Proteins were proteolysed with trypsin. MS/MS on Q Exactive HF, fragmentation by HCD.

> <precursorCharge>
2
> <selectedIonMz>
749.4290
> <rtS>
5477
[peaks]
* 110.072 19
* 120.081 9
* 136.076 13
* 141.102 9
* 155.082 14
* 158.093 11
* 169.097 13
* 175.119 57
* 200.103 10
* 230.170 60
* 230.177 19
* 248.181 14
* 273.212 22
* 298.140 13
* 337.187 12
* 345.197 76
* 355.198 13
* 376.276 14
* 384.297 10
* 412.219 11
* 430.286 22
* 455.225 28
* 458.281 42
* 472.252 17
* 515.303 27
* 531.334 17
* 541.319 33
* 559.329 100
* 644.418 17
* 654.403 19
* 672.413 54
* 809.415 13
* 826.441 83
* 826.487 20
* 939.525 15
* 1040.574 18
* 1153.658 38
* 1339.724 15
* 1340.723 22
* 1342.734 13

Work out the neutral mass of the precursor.
With 1.00728 as the proton mass, (m/z − 1.00728) × 2 = 1496.843 Da.

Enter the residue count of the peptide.
12 residues long.

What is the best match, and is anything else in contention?
(+229.16)-DLTIPGLSPAER - secure, 99%

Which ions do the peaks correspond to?
b3 (559.329), y8 (826.441), b1 (345.197), tag ion (230.170), y1 (175.119), b4 (672.413), b2 (458.281), y11 (1153.658), b3-H2O (541.319), y4-NH3 (455.225), a2 (430.286), b6 (826.487), b4-H2O (654.403), y10 (1040.574), y4 (472.252), a3 (531.334), a4 (644.418), y9 (939.525), PG internal (155.082), PGLS internal (355.198), y8-NH3 (809.415), PA internal (169.097), PAE internal (298.140), y1-NH3 (158.093), PA-CO internal (141.102)

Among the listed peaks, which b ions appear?
b1, b2, b3, b4 and b6.

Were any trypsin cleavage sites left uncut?
None were missed.

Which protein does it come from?
Acyl-CoA dehydrogenase family member 11 (ACAD11, Q709F0), residues 131 to 142.

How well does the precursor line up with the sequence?
Referenced to the computed m/z of 749.4274, the error is +2.2 ppm.